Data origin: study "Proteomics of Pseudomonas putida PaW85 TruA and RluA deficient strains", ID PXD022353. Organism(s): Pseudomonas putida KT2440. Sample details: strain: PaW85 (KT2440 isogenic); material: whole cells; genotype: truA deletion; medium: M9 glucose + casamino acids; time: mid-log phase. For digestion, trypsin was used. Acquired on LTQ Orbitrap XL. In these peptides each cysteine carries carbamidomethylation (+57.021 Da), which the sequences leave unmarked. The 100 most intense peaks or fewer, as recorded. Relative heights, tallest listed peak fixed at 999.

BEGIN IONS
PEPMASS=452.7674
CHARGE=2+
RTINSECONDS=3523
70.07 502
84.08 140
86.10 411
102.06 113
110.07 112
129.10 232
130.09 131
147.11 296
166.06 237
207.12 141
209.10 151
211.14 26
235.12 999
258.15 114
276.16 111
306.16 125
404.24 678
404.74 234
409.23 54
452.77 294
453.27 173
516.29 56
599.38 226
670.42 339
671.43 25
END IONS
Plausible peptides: {"PHAPLIEK": "low, 50%", "PHAPLLEK": "low, 50%"}
Neutral mass: 903.520 Da
Fragment matches for the first candidate: 235.12 (b2) | 404.24 (y7^2+) | 70.07 (immonium P) | 86.10 (immonium L/I) | 670.42 (y6) | 147.11 (y1) | 452.77 (precursor^2+) | 404.74 (y7^2+ isotope) | 129.10 (y1-H2O) | 599.38 (y5) | 453.27 (int(PLIE)) | 209.10 (int(HA)) | 207.12 (a2) | 84.08 (immonium K-NH3) | 130.09 (y1-NH3) | 306.16 (b3) | 258.15 (y2-H2O) | 102.06 (immonium E) | 110.07 (immonium H) | 276.16 (y2) | 516.29 (b5) | 211.14 (int(PL)) | 671.43 (y6 isotope)